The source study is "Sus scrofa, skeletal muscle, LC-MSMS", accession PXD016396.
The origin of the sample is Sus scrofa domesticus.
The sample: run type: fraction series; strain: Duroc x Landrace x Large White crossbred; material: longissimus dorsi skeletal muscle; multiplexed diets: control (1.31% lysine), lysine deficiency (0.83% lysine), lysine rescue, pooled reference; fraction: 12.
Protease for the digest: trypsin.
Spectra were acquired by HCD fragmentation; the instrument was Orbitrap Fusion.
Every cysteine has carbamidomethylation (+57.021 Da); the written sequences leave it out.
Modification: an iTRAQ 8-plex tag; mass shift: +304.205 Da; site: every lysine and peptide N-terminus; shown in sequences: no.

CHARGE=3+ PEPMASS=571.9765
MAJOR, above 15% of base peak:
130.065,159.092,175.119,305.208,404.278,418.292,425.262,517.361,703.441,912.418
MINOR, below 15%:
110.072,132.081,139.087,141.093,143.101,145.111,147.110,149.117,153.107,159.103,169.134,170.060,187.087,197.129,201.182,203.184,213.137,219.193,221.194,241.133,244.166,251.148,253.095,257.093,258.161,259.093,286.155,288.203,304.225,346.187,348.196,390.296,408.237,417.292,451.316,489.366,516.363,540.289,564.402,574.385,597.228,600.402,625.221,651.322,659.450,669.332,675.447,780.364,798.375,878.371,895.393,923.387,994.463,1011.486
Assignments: y1 +R (175.12); y2 +L (288.20); y3 +H (425.26); y3^2 (213.14); y4 +D (540.29); y5 +E (669.33); y6 +E (798.38); y7 +N (912.42); y8 +V (1011.49); b2 +LV (517.36); b3 +W (703.44); y3-NH3 (408.24); y5-H2O (651.32); y6-H2O (780.36); y7-NH3 (895.39); y8-NH3 (994.46); a2 (489.37); a3 (675.45); internal HL (251.15); internal DH (253.10); internal VW-CO (258.16); internal EE (259.09); internal VW (286.16); imm. H (110.07); imm. W (159.09)
What it could be:
  LVWVNEEDHLR | 0.99
Molecular formula: C70[13C]7H120N21[15N]O22
Calculated monoisotopic mass: 1712.9153 Da
Precursor error: -4.4 ppm
Share of listed intensity explained: 54%
Source protein: Creatine kinase M-type (CKM, Q5XLD3)
Residues: 226-236
Species: Sus scrofa
Measured neutral mass: 1712.908 Da
Specificity: one end was not made by the enzyme